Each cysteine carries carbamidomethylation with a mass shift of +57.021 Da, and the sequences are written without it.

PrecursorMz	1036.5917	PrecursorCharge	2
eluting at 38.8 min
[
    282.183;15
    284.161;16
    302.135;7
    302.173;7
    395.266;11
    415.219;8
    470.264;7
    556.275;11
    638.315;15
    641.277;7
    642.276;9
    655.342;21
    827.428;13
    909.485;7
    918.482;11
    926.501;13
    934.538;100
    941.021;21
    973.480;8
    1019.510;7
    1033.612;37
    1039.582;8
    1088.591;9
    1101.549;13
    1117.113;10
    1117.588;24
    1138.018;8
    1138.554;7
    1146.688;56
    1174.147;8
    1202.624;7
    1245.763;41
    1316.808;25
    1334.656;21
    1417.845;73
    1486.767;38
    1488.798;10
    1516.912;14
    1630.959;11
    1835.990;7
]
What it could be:
1. ALADANVTAVLVPTSTLFLR [probable]
Formula: C94H158N24O28
Monoisotopic mass: 2071.1677 Da
Error: +0.5 ppm
Source protein: Imidazolonepropionase (hutI, Q1D4A5)
Protein positions: 284-303
Measured neutral mass: 2071.169 Da
Stretches of unproven order: A1-A5, P13-R20
Peak annotations: 284.161 internal STL-H2O, 302.173 internal STL, 556.275 b6, 638.315 b7-NH3, 655.342 b7, 827.428 b9, 926.501 b10, 934.538 y8, 1033.612 y9, 1039.582 b11, 1146.688 y10, 1245.763 y11, 1316.808 y12, 1417.845 y13, 1516.912 y14, 1630.959 y15

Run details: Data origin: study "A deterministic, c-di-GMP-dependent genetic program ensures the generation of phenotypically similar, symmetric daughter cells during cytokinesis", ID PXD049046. Species: Myxococcus xanthus. Recorded for this sample: material: cells; treatment: biotin 100 µM and cephalexin 35 µg/ml; time: 4 h; medium: 1% CTT liquid medium; extract: streptavidin enrichment of biotinylated proteins, on-bead tryptic digest. Enzymatic digestion was performed using trypsin. Instrument: Orbitrap Exploris 480, HCD.